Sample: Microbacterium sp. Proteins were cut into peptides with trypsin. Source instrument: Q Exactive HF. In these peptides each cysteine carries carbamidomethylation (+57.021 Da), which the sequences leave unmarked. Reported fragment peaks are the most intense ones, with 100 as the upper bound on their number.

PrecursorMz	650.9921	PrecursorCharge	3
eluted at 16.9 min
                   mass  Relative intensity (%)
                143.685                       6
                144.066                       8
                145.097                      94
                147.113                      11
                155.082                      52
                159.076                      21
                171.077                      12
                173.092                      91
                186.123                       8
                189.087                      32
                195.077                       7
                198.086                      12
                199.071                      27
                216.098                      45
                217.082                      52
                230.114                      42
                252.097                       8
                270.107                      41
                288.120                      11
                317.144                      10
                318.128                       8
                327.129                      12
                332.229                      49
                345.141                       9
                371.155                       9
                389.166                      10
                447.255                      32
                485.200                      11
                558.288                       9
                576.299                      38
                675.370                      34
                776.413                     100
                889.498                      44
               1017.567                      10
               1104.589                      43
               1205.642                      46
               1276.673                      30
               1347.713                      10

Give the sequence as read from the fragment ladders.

Given a precursor m/z of 650.9921 and a charge of 3+, the neutral mass equals 1949.954 Da.

y series, read from the C-terminus, beginning at water plus a proton (19.018):
y1 147.113: +128.095 = K
y3 332.229: +185.116 = a gap (could be G + K, in either order)
y4 447.255: +115.026 = D
y5 576.299: +129.044 = E
y6 675.370: +99.071 = V
y7 776.413: +101.043 = T
y8 889.498: +113.085 = L/I
y9 1017.567: +128.069 = Q
y10 1104.589: +87.022 = S
y11 1205.642: +101.053 = T
y12 1276.673: +71.031 = A
y13 1347.713: +71.040 = A
How far from the last y ion to MH+? 603.25 = an unread stretch

Take a proton (1.007) as the start and read the b series from the N-terminus:
b2 173.092: +172.085 = a gap (could be A + T, in either order)
b3 288.120: +115.028 = D
b4 389.166: +101.046 = T

Joining the ladders at b 389.166 and y 1347.713: 215.09 = a gap (could be N + T, or Q + S, in either order)

Partial sequence: [172.085 Da]DT[215.09 Da]AATSQLTVED[185.116 Da]K. Read L as L or I.

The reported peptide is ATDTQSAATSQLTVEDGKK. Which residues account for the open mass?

The gap of 172.085 is AT, calculated 172.085.
The gap of 215.09 is QS, calculated 215.091.
The gap of 185.116 is GK, calculated 185.116.
Total: 1949.954 Da calculated, 1949.954 Da from the precursor.

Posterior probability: 0.99
Peak assignments: 145.097 (a2) | 147.113 (y1) | 155.082 (b2-H2O) | 159.076 (int(SA)) | 171.077 (int(TS-H2O)) | 173.092 (b2) | 186.123 (int(GK)) | 189.087 (int(TS)) | 198.086 (int(QS-H2O)) | 199.071 (int(TD-H2O)) | 216.098 (int(QS)) | 217.082 (int(TD)) | 230.114 (int(TQ)) | 270.107 (b3-H2O) | 288.120 (b3) | 317.144 (int(TQS)) | 318.128 (int(TDT)) | 327.129 (int(DTQ-H2O)) | 332.229 (y3) | 345.141 (int(DTQ)) | 371.155 (b4-H2O) | 389.166 (b4) | 447.255 (y4) | 558.288 (y5-H2O) | 576.299 (y5) | 675.370 (y6) | 776.413 (y7) | 889.498 (y8) | 1017.567 (y9) | 1104.589 (y10) | 1205.642 (y11) | 1276.673 (y12) | 1347.713 (y13)